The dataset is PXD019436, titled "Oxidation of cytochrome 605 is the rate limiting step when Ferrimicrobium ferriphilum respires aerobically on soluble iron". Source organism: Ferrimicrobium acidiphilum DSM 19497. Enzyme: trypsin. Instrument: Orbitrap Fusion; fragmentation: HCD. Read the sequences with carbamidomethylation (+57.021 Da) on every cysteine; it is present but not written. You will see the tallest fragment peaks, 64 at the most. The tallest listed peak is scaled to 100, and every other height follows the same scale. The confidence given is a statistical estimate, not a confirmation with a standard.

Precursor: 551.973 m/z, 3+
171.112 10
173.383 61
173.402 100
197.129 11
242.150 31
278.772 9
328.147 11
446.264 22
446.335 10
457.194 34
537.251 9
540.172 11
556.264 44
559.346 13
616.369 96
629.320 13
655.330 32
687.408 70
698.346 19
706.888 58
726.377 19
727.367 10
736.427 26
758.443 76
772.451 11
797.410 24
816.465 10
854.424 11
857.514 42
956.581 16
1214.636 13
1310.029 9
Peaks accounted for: y4 at 446.264, y5 at 559.346, y6 at 616.369, y7 at 687.408, y8 at 758.443, y9 at 857.514, y10 at 956.581, y14++ at 706.888, b3 at 242.150, b7 at 698.346, b8 at 797.410, internal VA at 171.112, internal PTEE at 457.194, internal PTEEV at 556.264, internal PTEEVV at 655.330
Best hit: GAIPTEEVVAAGLVEAK
Est. probability: 0.99
PTMs: none; Formula: C73H124N18O25; Theoretical neutral mass: 1652.8985 Da; Source protein: Polyribonucleotide nucleotidyltransferase (pnp, A0A0D8FYI0); Position in protein: 213-229; Measured neutral mass: 1652.897 Da; Order not shown by the fragments: G1-I3, P4-E7, V14-K17